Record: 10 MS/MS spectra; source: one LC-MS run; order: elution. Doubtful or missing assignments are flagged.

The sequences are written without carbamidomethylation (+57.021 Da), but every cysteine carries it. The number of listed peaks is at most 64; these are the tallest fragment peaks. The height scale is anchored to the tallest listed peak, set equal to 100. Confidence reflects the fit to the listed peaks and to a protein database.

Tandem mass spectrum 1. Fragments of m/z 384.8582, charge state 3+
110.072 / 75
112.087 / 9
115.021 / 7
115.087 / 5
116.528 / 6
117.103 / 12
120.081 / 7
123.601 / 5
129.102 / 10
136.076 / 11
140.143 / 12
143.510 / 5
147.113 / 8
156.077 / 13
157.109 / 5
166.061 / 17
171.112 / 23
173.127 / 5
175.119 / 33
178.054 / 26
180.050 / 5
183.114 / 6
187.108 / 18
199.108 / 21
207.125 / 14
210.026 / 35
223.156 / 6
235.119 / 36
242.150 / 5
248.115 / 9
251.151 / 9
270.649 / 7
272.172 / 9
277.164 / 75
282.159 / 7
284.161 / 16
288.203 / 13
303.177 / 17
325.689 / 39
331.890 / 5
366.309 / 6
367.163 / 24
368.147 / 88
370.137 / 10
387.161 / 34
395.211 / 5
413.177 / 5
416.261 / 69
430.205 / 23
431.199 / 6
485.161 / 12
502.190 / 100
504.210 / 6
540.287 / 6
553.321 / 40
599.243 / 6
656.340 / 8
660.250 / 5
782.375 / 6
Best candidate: RDDDPHLQR as its M+1 isotope
Reliability: 0.99
Competing matches: none in contention
Monoisotopic mass: 1150.5479 Da; Matched intensity: 54%
Assigned peaks:
110.072 / 75 imm. H
112.087 / 9 imm. R-17
115.021 / 7 ?
115.087 / 5 ?
116.528 / 6 ?
117.103 / 12 ?
120.081 / 7 ?
123.601 / 5 ?
129.102 / 10 ?
136.076 / 11 ?
140.143 / 12 ?
143.510 / 5 ?
147.113 / 8 ?
156.077 / 13 ?
157.109 / 5 y1-18
166.061 / 17 ?
171.112 / 23 ?
173.127 / 5 ?
175.119 / 33 y1
178.054 / 26 ?
180.050 / 5 ?
183.114 / 6 ?
187.108 / 18 ?
199.108 / 21 ?
207.125 / 14 internal PH-28
210.026 / 35 ?
223.156 / 6 internal HL-28
235.119 / 36 internal PH
242.150 / 5 internal LQ
248.115 / 9 ?
251.151 / 9 internal HL
270.649 / 7 ?
272.172 / 9 ?
277.164 / 75 y4(2+)
282.159 / 7 ?
284.161 / 16 ?
288.203 / 13 ?
303.177 / 17 y2
325.689 / 39 y5(2+)
331.890 / 5 ?
366.309 / 6 ?
367.163 / 24 ?
368.147 / 88 ?
370.137 / 10 b3-17
387.161 / 34 b3
395.211 / 5 ?
413.177 / 5 ?
416.261 / 69 y3
430.205 / 23 ?
431.199 / 6 ?
485.161 / 12 b4-17
502.190 / 100 b4
504.210 / 6 ?
540.287 / 6 ?
553.321 / 40 y4
599.243 / 6 b5
656.340 / 8 ?
660.250 / 5 ?
782.375 / 6 ?

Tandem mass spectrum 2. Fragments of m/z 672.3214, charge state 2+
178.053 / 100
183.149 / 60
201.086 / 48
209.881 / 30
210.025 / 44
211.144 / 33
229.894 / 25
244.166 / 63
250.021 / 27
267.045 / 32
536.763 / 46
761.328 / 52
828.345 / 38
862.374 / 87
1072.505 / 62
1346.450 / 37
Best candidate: EAAPLTN[+0.9840]GESEPK
Reliability: 0.85
Competing matches: none in contention
Monoisotopic mass: 1342.6252 Da; Matched intensity: 57%
Assigned peaks:
178.053 / 100 ?
183.149 / 60 internal PL-28
201.086 / 48 b2
209.881 / 30 ?
210.025 / 44 ?
211.144 / 33 internal PL
229.894 / 25 ?
244.166 / 63 y2
250.021 / 27 ?
267.045 / 32 ?
536.763 / 46 y10(2+)
761.328 / 52 y7
828.345 / 38 ?
862.374 / 87 y8
1072.505 / 62 y10
1346.450 / 37 ?

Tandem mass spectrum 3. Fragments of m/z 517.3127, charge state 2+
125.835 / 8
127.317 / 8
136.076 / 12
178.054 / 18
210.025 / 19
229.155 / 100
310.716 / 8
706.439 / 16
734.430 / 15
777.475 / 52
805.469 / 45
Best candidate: APARPGAIAPL
Reliability: 0.60
Competing matches: none in contention
Assigned peaks:
125.835 / 8 ?
127.317 / 8 ?
136.076 / 12 ?
178.054 / 18 ?
210.025 / 19 ?
229.155 / 100 y2
310.716 / 8 ?
706.439 / 16 a8
734.430 / 15 b8
777.475 / 52 y8-17
805.469 / 45 b9

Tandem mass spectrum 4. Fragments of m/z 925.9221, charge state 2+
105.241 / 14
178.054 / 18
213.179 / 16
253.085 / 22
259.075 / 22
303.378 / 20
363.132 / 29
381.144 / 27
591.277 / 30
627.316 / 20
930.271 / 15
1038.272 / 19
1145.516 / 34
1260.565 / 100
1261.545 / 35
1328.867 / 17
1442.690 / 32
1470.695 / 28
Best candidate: RNLQDNFQEDPIQM[+15.9949]S
Reliability: 0.90
Competing matches: none in contention
Monoisotopic mass: 1849.8265 Da; Matched intensity: 58%
Assigned peaks:
105.241 / 14 ?
178.054 / 18 ?
213.179 / 16 ?
253.085 / 22 y2
259.075 / 22 ?
303.378 / 20 ?
363.132 / 29 y3-18
381.144 / 27 y3
591.277 / 30 y5
627.316 / 20 b5
930.271 / 15 ?
1038.272 / 19 ?
1145.516 / 34 b9
1260.565 / 100 b10
1261.545 / 35 ?
1328.867 / 17 ?
1442.690 / 32 ?
1470.695 / 28 b12

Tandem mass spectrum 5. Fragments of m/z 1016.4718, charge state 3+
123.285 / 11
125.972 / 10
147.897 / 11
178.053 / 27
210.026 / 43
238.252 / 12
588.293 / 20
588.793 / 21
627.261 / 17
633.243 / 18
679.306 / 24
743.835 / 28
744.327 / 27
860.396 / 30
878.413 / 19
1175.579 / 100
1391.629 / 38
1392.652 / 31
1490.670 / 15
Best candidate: TN[+0.9840]GETEKVPEEAAEAVSEPTVTETAEEAK
Reliability: 0.80
Competing matches: none in contention
Assigned peaks:
123.285 / 11 ?
125.972 / 10 ?
147.897 / 11 ?
178.053 / 27 ?
210.026 / 43 ?
238.252 / 12 ?
588.293 / 20 y11(2+)
588.793 / 21 y11(2+) isotope
627.261 / 17 internal PEEAAE
633.243 / 18 b6
679.306 / 24 b13(2+)
743.835 / 28 b14(2+)
744.327 / 27 ?
860.396 / 30 b8
878.413 / 19 y8
1175.579 / 100 y11
1391.629 / 38 y13
1392.652 / 31 ?
1490.670 / 15 ?

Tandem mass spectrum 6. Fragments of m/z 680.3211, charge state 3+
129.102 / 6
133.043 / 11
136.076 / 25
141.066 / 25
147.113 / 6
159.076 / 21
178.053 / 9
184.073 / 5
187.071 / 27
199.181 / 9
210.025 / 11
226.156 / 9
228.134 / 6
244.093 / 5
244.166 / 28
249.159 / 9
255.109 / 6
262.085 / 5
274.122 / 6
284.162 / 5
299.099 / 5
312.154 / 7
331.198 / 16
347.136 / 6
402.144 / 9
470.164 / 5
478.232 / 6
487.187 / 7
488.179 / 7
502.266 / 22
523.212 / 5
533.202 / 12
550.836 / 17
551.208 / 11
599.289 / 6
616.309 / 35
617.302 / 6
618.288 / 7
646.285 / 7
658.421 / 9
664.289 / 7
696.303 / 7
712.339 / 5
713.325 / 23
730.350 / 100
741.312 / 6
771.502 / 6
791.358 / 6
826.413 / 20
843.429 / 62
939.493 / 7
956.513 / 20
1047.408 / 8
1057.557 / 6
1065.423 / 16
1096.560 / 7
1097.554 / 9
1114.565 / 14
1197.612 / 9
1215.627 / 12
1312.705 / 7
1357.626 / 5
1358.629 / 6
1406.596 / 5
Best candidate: ADGGSYICTGTLLNNGNSPK
Reliability: 0.99
Competing matches: none in contention
Monoisotopic mass: 2037.9426 Da; Matched intensity: 73%
Assigned peaks:
129.102 / 6 y1-18
133.043 / 11 imm. C(cam)
136.076 / 25 imm. Y
141.066 / 25 ?
147.113 / 6 y1
159.076 / 21 a2
178.053 / 9 ?
184.073 / 5 ?
187.071 / 27 b2
199.181 / 9 ?
210.025 / 11 ?
226.156 / 9 y2-18
228.134 / 6 internal LN
244.093 / 5 b3
244.166 / 28 y2
249.159 / 9 ?
255.109 / 6 ?
262.085 / 5 internal CT
274.122 / 6 internal IC
284.162 / 5 ?
299.099 / 5 ?
312.154 / 7 ?
331.198 / 16 y3
347.136 / 6 ?
402.144 / 9 ?
470.164 / 5 ?
478.232 / 6 ?
487.187 / 7 ?
488.179 / 7 ?
502.266 / 22 y5
523.212 / 5 a6
533.202 / 12 b6-18
550.836 / 17 ?
551.208 / 11 b6
599.289 / 6 y6-17
616.309 / 35 y6
617.302 / 6 ?
618.288 / 7 ?
646.285 / 7 b7-18
658.421 / 9 ?
664.289 / 7 b7
696.303 / 7 ?
712.339 / 5 y7-18
713.325 / 23 y7-17
730.350 / 100 y7
741.312 / 6 ?
771.502 / 6 ?
791.358 / 6 ?
826.413 / 20 y15(2+)
843.429 / 62 y8
939.493 / 7 y9-17
956.513 / 20 y9
1047.408 / 8 ?
1057.557 / 6 y10
1065.423 / 16 b11-18
1096.560 / 7 y11-18
1097.554 / 9 y11-17
1114.565 / 14 y11
1197.612 / 9 y12-18
1215.627 / 12 y12
1312.705 / 7 ?
1357.626 / 5 y13-18
1358.629 / 6 y13-17
1406.596 / 5 ?

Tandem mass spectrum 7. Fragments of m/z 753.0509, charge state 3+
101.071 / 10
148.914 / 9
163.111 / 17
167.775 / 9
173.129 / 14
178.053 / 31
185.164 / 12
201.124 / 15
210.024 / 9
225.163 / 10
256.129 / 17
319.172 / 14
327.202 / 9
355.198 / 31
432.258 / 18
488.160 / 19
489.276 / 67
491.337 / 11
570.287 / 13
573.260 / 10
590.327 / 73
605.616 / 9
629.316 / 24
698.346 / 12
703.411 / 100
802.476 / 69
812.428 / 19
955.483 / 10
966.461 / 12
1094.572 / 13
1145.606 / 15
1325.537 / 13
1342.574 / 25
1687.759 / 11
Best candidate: PSAVTN[+0.9840]GARGAEDDIVLTGLSGR
Reliability: 0.85
Competing matches: none in contention
Monoisotopic mass: 2256.1346 Da; Matched intensity: 69%
Assigned peaks:
101.071 / 10 ?
148.914 / 9 ?
163.111 / 17 ?
167.775 / 9 ?
173.129 / 14 internal VT-28
178.053 / 31 ?
185.164 / 12 ?
201.124 / 15 internal VT
210.024 / 9 ?
225.163 / 10 ?
256.129 / 17 b3
319.172 / 14 y3
327.202 / 9 a4
355.198 / 31 b4
432.258 / 18 y4
488.160 / 19 ?
489.276 / 67 y5
491.337 / 11 ?
570.287 / 13 ?
573.260 / 10 ?
590.327 / 73 y6
605.616 / 9 ?
629.316 / 24 y12-17(2+)
698.346 / 12 ?
703.411 / 100 y7
802.476 / 69 y8
812.428 / 19 ?
955.483 / 10 ?
966.461 / 12 b11-17
1094.572 / 13 ?
1145.606 / 15 y11
1325.537 / 13 b14-17
1342.574 / 25 b14
1687.759 / 11 ?

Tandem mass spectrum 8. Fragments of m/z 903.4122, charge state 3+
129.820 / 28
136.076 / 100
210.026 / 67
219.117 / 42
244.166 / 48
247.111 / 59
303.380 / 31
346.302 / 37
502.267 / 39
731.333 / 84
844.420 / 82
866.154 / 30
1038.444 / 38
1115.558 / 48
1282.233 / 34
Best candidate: M[+15.9949]VFTSSADGGSYICTGTLLNN[+0.9840]GNSPK
Reliability: 0.55
Competing matches: M[+15.9949]VFTSSADGGSYICTGTLLN[+0.9840]NGNSPK (confidence 0.05)
The doubt is over which residue is modified.
Assigned peaks for the leading candidate:
129.820 / 28 ?
136.076 / 100 imm. Y
210.026 / 67 ?
219.117 / 42 a2
244.166 / 48 y2
247.111 / 59 b2
303.380 / 31 ?
346.302 / 37 ?
502.267 / 39 y5
731.333 / 84 y7
844.420 / 82 y8
866.154 / 30 ?
1038.444 / 38 ?
1115.558 / 48 ?
1282.233 / 34 ?

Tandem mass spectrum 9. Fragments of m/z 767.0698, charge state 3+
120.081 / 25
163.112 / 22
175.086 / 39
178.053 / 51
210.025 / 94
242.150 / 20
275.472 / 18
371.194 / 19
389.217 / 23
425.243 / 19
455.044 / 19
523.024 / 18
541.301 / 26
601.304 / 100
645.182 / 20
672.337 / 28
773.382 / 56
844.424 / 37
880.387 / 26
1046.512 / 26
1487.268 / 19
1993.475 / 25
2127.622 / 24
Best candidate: VDLAAALSSPEVVTTATAPGNASR as its M+1 isotope
Reliability: 0.90
Competing matches: none in contention
Monoisotopic mass: 2297.1863 Da; Matched intensity: 36%
Assigned peaks:
120.081 / 25 ?
163.112 / 22 ?
175.086 / 39 ?
178.053 / 51 ?
210.025 / 94 ?
242.150 / 20 ?
275.472 / 18 ?
371.194 / 19 ?
389.217 / 23 ?
425.243 / 19 ?
455.044 / 19 ?
523.024 / 18 ?
541.301 / 26 b6
601.304 / 100 y6
645.182 / 20 ?
672.337 / 28 y7
773.382 / 56 y8
844.424 / 37 y9
880.387 / 26 ?
1046.512 / 26 y11
1487.268 / 19 ?
1993.475 / 25 ?
2127.622 / 24 ?

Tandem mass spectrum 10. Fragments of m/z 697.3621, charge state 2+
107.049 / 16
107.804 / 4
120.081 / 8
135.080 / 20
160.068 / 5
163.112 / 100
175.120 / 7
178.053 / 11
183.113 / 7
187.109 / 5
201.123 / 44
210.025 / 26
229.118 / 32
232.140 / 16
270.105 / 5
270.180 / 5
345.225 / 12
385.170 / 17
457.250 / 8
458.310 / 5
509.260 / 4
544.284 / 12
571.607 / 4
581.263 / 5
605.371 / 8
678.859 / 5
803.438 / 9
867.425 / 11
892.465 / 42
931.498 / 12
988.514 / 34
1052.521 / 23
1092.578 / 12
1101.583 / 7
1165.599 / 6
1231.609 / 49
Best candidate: DLLGQDM[+15.9949]FLLGR
Reliability: 0.99
Competing matches: none in contention
Monoisotopic mass: 1392.7071 Da; Matched intensity: 31%
Assigned peaks:
107.049 / 16 ?
107.804 / 4 ?
120.081 / 8 imm. F
135.080 / 20 ?
160.068 / 5 ?
163.112 / 100 ?
175.120 / 7 y1
178.053 / 11 ?
183.113 / 7 ?
187.109 / 5 ?
201.123 / 44 a2
210.025 / 26 ?
229.118 / 32 b2
232.140 / 16 y2
270.105 / 5 ?
270.180 / 5 ?
345.225 / 12 y3
385.170 / 17 ?
457.250 / 8 ?
458.310 / 5 y4
509.260 / 4 ?
544.284 / 12 ?
571.607 / 4 ?
581.263 / 5 ?
605.371 / 8 y5
678.859 / 5 ?
803.438 / 9 y7-64
867.425 / 11 ?
892.465 / 42 ?
931.498 / 12 y8-64
988.514 / 34 ?
1052.521 / 23 y9
1092.578 / 12 ?
1101.583 / 7 ?
1165.599 / 6 y10
1231.609 / 49 ?

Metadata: Digestion was done with trypsin. Spectra from Q Exactive, fragmentation method HCD.